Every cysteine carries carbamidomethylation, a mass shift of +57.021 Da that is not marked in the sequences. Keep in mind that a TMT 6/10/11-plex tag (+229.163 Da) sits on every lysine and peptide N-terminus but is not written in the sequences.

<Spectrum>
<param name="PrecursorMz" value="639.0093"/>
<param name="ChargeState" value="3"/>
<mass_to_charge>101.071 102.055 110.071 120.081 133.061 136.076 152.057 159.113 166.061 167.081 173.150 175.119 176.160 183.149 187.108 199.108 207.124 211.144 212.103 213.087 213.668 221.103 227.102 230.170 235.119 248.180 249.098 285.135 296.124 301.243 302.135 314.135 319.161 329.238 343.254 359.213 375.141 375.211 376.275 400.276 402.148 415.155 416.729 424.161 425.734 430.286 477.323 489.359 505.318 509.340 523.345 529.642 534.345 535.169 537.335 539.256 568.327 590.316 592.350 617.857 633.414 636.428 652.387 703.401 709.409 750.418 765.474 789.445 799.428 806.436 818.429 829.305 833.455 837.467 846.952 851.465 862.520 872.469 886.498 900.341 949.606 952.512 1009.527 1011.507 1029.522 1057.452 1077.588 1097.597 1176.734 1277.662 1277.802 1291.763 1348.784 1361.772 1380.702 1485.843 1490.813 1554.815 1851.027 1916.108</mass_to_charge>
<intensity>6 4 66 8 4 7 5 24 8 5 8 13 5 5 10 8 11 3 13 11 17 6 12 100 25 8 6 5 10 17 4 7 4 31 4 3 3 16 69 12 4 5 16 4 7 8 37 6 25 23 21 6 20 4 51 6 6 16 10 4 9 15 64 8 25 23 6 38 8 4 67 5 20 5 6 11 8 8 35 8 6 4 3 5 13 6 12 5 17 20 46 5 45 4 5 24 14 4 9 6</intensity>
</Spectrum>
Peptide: VTCLDPNPHFEK
Chance of being right: 99%
Close rivals: none in contention
Modified residues: only the fixed ones
Chemical formula: C80[13C]8H137N19[15N]2O24S
Intensity explained: 39%
Cleavages seen: 10 of 11
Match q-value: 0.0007
Labelled peaks: tag ion at 230.170; y1 at 376.275; b5 at 818.429; immonium H at 110.071; y3 at 652.387; y4 at 789.445; y5 at 886.498; b1 at 329.238; y2 at 505.318; a1 at 301.243; b3 at 590.316; b7 at 1029.522; b2 at 430.286; b4 at 703.401; immonium F at 120.081; y7 at 1097.597; b7-H2O at 1011.507; immonium E at 102.055

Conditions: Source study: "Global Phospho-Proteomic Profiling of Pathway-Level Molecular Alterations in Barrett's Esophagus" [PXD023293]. The sample comes from Homo sapiens. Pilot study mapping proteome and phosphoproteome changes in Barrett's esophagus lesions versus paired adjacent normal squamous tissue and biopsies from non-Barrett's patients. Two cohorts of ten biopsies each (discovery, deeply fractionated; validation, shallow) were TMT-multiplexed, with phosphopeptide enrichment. The sample was digested using trypsin. The mass spectrometer was Q Exactive HF-X. Multiply charged fragments may be listed at their singly charged m/z, since the data were charge-deconvoluted.